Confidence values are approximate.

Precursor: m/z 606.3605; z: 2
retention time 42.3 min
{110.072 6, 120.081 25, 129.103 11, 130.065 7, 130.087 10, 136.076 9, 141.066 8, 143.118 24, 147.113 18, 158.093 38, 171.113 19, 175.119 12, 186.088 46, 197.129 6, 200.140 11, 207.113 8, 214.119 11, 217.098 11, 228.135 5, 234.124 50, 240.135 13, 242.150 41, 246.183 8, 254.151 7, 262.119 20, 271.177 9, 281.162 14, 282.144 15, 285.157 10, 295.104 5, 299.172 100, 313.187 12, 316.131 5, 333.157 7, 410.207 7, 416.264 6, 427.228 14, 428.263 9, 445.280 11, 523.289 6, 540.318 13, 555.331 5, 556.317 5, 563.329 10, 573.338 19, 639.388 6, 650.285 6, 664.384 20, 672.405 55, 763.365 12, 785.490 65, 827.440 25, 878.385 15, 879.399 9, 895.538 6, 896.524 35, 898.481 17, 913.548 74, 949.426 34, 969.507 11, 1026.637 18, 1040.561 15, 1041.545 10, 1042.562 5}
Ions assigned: y1-H2O 129.103, y1-NH3 130.087, int(AV-CO) 143.118, y1 147.113, a2 158.093, int(AV) 171.113, b2 186.088, int(VQ-CO) 200.140, int(VQ) 228.135, int(IQ) 242.150, y2 246.183, a3 271.177, b3-H2O 281.162, b3-NH3 282.144, b3 299.172, int(AIQ) 313.187, b4-NH3 410.207, b4 427.228, y4 445.280, b5-NH3 523.289, b5 540.318, y5-NH3 556.317, y5 573.338, b6 639.388, y6 672.405, y7 785.490, y8-NH3 896.524, y8 913.548, y9 1026.637
Proposed peptide: NAIQIVQQAVK
Confidence in the match: firm, 99%
Mods: none | Theoretical neutral mass: 1210.7034 Da | Error: +2.5 ppm | Organism: Homo sapiens | Residues whose order the peaks leave open: N1-A2, Q8-A9

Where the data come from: Sample source (organism): Homo sapiens. enzyme=trypsin. Ions fragmented via HCD.